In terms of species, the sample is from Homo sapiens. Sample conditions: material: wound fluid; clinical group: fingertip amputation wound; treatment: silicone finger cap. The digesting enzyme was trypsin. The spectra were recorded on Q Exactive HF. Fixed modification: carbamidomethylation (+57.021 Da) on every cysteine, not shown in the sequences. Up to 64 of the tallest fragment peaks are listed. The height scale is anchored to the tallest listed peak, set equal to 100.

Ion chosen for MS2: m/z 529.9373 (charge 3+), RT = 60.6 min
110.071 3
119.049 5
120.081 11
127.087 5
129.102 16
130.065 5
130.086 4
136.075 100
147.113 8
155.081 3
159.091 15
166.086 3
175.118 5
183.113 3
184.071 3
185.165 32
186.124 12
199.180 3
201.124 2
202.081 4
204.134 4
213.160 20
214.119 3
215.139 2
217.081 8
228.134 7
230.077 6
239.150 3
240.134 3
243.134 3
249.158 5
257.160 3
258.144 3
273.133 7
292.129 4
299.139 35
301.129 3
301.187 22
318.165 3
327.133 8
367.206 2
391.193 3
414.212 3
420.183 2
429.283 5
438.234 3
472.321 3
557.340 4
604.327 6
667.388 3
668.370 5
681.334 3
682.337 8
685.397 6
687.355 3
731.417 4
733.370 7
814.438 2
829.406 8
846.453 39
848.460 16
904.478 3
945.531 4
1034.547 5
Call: no reliable match